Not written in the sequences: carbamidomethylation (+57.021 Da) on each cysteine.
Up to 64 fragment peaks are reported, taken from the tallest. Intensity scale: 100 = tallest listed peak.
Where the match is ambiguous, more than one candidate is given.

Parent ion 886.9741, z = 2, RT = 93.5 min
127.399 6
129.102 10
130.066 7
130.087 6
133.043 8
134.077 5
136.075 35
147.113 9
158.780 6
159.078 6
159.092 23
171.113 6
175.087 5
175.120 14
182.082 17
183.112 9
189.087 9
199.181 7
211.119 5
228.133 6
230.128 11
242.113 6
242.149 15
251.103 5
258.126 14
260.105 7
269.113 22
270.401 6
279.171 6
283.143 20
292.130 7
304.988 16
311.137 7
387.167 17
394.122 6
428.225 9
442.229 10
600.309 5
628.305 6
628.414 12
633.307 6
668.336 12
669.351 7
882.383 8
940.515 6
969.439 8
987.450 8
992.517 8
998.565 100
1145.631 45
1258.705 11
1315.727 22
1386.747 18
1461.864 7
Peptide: WAEAGLFPASDLLNLR (firm, 99%)
Modified residues: none
Formula: C82H125N21O23
Monoisotopic mass: 1771.9257 Da
Mass error: +4.5 ppm
Matched intensity: 49%
Cleavages seen: 8 of 15
Specificity: one end was not made by the enzyme
Residues whose order the peaks leave open: W1-A2, P8-D11, L12-L15
Fragment ions: int(AS) (159.078), immonium W (159.092), int(GL) (171.113), y1 (175.120), int(LN) (228.133), a2 (230.128), int(AGL) (242.149), b2 (258.126), b3 (387.167), b6 (628.305), y5 (628.414), y9 (998.565), y10 (1145.631), y11 (1258.705), y12 (1315.727), y13 (1386.747)

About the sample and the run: The proteins had been digested by trypsin. Fragmentation: HCD; instrument: Q Exactive HF-X.